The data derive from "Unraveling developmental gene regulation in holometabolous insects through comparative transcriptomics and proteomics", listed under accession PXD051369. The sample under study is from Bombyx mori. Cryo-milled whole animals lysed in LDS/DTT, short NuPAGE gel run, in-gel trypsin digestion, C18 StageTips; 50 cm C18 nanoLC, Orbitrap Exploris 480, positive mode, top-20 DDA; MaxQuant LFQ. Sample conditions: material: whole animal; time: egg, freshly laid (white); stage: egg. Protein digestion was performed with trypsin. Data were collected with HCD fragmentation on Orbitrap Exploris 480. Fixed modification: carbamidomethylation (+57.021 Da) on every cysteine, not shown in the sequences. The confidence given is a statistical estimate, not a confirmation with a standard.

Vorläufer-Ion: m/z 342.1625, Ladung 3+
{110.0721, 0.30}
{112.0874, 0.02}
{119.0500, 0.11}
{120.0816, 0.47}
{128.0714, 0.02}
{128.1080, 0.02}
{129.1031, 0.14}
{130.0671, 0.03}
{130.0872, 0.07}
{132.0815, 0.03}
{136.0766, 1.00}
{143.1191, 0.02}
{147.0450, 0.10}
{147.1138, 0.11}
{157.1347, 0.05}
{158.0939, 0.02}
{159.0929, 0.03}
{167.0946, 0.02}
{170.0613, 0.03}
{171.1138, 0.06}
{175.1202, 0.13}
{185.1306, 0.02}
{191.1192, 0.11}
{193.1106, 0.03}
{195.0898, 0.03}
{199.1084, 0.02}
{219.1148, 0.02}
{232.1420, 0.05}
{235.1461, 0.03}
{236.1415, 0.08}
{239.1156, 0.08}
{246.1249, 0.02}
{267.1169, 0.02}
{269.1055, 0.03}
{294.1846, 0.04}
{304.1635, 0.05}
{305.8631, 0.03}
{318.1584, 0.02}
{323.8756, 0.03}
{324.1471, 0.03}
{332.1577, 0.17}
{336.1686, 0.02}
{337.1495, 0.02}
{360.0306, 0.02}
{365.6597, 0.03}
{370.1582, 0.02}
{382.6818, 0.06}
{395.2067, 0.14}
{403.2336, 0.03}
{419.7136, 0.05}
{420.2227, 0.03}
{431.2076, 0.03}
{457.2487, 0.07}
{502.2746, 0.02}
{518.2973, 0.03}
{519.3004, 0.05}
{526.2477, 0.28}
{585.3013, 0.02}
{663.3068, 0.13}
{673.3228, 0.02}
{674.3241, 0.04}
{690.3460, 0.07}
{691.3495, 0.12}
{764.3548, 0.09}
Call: YPTHMYGR
Estimated probability: 0.99
Other contenders: none in contention
Calculated mass: 1023.4596 Da | Precursor mass error: +5.9 ppm | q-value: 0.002
Marked peaks: immonium Y at 136.0766, immonium H at 110.0721, y4 at 526.2477, y5++ at 332.1577, y3 at 395.2067, y5 at 663.3068, y1 at 175.1202, y6 at 764.3548, int(TH) at 239.1156, int(PT-CO) at 171.1138, y6++ at 382.6818, y2 at 232.1420, y7++ at 431.2076, y1-NH3 at 158.0939, immonium R-NH3 at 112.0874, int(PT) at 199.1084, int(PTH-H2O) at 318.1584, int(PTH) at 336.1686, int(THM) at 370.1582